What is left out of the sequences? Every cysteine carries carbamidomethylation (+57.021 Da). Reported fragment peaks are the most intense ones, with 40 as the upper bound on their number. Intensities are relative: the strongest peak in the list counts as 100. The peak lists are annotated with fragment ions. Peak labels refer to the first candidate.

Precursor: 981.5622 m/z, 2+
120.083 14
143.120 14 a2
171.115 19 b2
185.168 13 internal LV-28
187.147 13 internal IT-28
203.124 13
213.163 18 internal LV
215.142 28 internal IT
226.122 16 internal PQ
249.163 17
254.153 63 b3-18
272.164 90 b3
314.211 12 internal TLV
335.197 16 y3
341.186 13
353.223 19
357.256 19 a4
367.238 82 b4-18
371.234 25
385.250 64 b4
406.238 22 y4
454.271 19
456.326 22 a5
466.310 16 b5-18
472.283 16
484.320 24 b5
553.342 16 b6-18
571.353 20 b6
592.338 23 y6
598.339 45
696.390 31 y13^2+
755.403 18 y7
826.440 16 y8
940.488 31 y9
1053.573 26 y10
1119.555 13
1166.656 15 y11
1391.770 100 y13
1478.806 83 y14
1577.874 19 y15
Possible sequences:
1. GITLVSPQLLNAYSVASTK	0.99
PTMs: none
Theoretical neutral mass: 1961.0833 Da
Error: +13.5 ppm
Intensity explained: 83%
Backbone bonds with an ion: 13 of 18
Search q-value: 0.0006
Protein match: PTS system trehalose-specific EIIBC component (treP, A0AAW9K8C0)
Residues: 194-212
Measured neutral mass: 1961.110 Da
Termini: one end was not made by the enzyme

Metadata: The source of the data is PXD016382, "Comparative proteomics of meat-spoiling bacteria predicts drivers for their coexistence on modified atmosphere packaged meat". Recorded for this sample: material: bacterial cells; medium: meat simulation medium; time: exponential growth phase. The protein sample was treated with trypsin for digestion. MS instrument: Q Exactive HF-X | fragmentation: HCD.